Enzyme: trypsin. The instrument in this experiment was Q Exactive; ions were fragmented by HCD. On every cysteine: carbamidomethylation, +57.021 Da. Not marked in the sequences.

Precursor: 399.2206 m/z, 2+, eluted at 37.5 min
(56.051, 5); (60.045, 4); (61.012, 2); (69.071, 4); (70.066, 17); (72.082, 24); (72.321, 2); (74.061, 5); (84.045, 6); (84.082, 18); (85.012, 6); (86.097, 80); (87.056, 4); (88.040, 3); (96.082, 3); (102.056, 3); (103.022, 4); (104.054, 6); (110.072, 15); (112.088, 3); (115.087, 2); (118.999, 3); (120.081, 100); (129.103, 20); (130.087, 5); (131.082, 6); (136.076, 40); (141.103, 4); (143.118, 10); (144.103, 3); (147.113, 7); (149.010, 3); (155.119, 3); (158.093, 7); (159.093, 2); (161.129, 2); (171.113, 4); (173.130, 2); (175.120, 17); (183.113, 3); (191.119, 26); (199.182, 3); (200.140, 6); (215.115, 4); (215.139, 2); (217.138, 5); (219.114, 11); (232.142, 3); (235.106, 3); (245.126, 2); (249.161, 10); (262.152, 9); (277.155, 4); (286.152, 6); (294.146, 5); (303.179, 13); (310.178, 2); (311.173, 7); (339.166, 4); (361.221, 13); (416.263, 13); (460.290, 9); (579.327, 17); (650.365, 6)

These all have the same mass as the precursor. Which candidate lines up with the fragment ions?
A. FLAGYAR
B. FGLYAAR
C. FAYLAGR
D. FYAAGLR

Best fit: C

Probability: 99%
Peaks accounted for: F immonium = 120.081 | L/I immonium = 86.097 | Y immonium = 136.076 | a2 = 191.119 | y5 = 579.327 | y1 = 175.120 | y4 = 416.263 | y3 = 303.179 | b2 = 219.114 | int(YL-CO) = 249.161 | y1-NH3 = 158.093 | y3-NH3 = 286.152 | y6 = 650.365 | y2-NH3 = 215.115 | int(YL) = 277.155 | R-NH3 immonium = 112.088 | y2 = 232.142